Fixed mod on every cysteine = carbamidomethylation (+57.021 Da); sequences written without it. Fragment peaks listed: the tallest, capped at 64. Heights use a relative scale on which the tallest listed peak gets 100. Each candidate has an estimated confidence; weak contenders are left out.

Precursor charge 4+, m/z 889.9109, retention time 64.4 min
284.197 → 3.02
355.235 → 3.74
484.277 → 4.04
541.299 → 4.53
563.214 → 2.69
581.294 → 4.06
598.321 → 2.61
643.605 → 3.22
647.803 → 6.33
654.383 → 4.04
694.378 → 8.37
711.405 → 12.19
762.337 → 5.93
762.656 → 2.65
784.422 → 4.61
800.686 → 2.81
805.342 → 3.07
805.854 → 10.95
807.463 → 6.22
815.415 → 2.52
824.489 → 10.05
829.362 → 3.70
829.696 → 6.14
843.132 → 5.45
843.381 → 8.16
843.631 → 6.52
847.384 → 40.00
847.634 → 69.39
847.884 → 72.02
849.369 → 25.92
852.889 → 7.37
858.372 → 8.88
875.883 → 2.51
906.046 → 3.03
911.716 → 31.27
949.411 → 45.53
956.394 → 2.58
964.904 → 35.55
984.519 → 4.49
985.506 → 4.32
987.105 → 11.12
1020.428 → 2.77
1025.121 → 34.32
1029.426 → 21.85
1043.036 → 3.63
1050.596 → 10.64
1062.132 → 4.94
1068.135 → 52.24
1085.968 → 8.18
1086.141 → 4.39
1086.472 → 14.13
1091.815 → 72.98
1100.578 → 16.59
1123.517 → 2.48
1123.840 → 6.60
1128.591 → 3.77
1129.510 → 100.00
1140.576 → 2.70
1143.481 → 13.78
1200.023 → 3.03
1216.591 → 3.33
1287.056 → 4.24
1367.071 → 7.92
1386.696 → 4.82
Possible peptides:
- AVLAENLICSSLDLECASSNDQTFTHSDM(ox)RR [very high]
PTMs: oxidation on M29
Chemical formula: C144H234N44O55S3
Precursor error: +3.3 ppm
Matched intensity: 87%
Bond coverage: 18 of 30
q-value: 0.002
Measured neutral mass: 3555.614 Da
Residues whose order the peaks leave open: A1-V2, C16-A17, N20-D21, Q22-R31
Peak annotations:
m/z 284.197: b3
m/z 355.235: b4
m/z 484.277: b5
m/z 581.294: b6-NH3
m/z 598.321: b6
m/z 643.605: y16+++
m/z 647.803: y10++
m/z 694.378: b7-NH3
m/z 711.405: b7
m/z 762.337: y12++
m/z 762.656: y19+++
m/z 805.854: y13++
m/z 807.463: b8-NH3
m/z 824.489: b8
m/z 829.362: y21+++
m/z 829.696: y21+++ M+1
m/z 847.384: y29++++
m/z 847.634: y29++++ M+1
m/z 847.884: y29++++ M+2
m/z 849.369: y14++
m/z 858.372: y22+++
m/z 875.883: y15-H2O++
m/z 911.716: y23+++
m/z 949.411: y24+++
m/z 956.394: y16-NH3++
m/z 964.904: y16++
m/z 984.519: b9
m/z 987.105: y25+++
m/z 1020.428: y17-H2O++
m/z 1025.121: y26+++
m/z 1029.426: y17++
m/z 1068.135: y27+++
m/z 1085.968: y18++
m/z 1086.472: y18++ M+1
m/z 1091.815: y28+++
m/z 1129.510: y29+++
m/z 1140.576: b11-H2O
m/z 1143.481: y19++
m/z 1200.023: y20++
m/z 1287.056: y22++
m/z 1367.071: y23++
m/z 1386.696: b13

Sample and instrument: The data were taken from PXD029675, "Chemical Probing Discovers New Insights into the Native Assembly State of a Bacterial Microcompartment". The sample originates from Salmonella enterica subsp. enterica serovar Typhimurium str. LT2. Chemical probes were used to study the native assembly state of a bacterial microcompartment from Salmonella typhimurium LT2. Purified microcompartments were cross-linked with DSSO and analysed by cross-linking mass spectrometry to map protein-protein interactions among shell and cargo proteins. The runs are search results of one cross-linked sample acquired with different fragmentation strategies. Microcompartments cross-linked with DSSO (1 h, room temperature), quenched with DTT, S-Trap trypsin digestion; Orbitrap Fusion Lumos with ETD, MS2 or MS2-MS3 acquisition for cross-link identification. Recorded for this sample: strain: LT2; treatment: DSSO cross-linker. Proteolysis was carried out with trypsin. Instrument used: Orbitrap Fusion Lumos. Fragmentation used: CID.